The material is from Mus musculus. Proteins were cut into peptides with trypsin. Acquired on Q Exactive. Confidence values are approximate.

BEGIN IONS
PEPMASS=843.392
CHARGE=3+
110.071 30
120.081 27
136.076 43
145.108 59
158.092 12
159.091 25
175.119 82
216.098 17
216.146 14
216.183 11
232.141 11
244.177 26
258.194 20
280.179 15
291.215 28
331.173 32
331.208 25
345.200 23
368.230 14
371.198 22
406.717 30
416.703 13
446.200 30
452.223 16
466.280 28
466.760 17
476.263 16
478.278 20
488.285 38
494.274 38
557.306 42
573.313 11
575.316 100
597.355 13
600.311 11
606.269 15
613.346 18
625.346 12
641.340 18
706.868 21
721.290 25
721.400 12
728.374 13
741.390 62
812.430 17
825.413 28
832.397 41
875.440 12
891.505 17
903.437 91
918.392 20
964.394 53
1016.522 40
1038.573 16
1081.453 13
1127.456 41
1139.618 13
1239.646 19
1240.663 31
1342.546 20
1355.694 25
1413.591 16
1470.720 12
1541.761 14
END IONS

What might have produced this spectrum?
[+144.1021]-LTESPC[+57.0215]ALVASQYGWS[+27.9949]GNMER, probable

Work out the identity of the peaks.
175.12,y1
606.27,y5
721.29,y6
964.39,y8
1127.46,y9
1342.55,y11
1413.59,y12
258.19,b1
488.29,b3
575.32,b4
832.40,b6
903.44,b7
1016.52,b8
158.09,y1-NH3
557.31,b4-H2O
875.44,a7
216.10,internal-SQ
136.08,Y immonium
159.09,W immonium
145.11,whole tag

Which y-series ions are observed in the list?
y1, y5, y6, y8, y9, y11 and y12.